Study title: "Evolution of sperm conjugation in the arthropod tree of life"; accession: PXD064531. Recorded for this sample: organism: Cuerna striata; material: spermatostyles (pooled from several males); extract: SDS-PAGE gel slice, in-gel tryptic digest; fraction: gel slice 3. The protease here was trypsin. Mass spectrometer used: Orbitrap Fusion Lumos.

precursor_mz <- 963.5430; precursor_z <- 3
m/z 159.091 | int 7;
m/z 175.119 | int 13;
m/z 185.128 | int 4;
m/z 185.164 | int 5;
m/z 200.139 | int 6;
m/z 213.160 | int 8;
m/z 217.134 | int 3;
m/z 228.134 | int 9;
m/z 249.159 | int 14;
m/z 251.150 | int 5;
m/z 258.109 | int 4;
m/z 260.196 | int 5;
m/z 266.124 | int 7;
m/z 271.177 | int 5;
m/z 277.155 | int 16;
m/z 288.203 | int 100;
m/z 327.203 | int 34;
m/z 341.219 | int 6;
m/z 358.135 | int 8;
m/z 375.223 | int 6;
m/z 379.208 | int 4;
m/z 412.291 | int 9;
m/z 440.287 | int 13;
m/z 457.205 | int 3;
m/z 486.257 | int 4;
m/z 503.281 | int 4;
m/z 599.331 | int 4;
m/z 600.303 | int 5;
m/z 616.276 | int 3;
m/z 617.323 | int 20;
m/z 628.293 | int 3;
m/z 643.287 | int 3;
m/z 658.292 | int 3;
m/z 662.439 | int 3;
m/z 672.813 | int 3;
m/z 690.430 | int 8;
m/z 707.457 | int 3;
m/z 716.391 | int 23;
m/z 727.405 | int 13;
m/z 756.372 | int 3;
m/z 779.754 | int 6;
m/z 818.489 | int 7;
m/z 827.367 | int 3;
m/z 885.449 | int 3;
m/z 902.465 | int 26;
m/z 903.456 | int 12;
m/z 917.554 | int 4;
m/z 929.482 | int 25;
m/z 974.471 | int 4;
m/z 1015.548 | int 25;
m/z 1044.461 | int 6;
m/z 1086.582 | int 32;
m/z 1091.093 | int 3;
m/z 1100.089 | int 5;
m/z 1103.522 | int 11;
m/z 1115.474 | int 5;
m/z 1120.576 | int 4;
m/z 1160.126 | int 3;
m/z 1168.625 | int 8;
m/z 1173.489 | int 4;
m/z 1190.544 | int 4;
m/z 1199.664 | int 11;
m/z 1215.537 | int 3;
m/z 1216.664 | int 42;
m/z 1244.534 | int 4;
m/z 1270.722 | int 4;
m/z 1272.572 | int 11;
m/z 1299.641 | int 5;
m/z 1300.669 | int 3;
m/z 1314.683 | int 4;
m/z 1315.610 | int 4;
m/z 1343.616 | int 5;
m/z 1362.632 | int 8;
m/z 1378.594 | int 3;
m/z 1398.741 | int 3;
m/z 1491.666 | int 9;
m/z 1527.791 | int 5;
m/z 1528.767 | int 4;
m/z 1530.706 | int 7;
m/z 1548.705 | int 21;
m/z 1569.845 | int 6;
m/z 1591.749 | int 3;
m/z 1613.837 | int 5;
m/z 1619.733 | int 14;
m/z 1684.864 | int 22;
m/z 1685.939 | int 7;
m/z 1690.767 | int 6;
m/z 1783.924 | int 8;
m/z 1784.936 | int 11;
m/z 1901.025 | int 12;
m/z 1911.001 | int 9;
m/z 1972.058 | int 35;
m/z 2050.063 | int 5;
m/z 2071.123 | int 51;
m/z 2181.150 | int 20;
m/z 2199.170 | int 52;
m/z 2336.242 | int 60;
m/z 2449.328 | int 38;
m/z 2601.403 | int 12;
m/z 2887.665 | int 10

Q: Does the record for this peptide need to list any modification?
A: None to report.

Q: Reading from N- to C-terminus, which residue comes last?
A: Arginine (R)

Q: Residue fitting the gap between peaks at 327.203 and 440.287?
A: The separation is 113.084, consistent with leucine or isoleucine (L/I) at residue mass 113.084.

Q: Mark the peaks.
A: y1 (175.119), AL internal (185.128), a2 (185.164), LN-CO internal (200.139), b2 (213.160), LN internal (228.134), LH internal (251.150), HQ internal (266.124), y2-NH3 (271.177), y2 (288.203), b3 (327.203), LNI internal (341.219), LHQ internal (379.208), a4 (412.291), b4 (440.287), a6 (662.439), b6 (690.430), y7 (727.405), b7 (818.489), b8 (917.554), y21-H2O++ (1091.093), y21++ (1100.089), y22-NH3++ (1160.126), y22++ (1168.625), y11-NH3 (1199.664), y11 (1216.664), y12-NH3 (1314.683), y15-NH3 (1569.845), y16 (1685.939), y18 (1901.025), y19 (1972.058), y20 (2071.123), y21-H2O (2181.150), y21 (2199.170), y22 (2336.242), y23 (2449.328), b25 (2601.403)

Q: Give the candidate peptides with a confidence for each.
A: VLNILHQVASQVAALDLGYRPGVADIR [99%]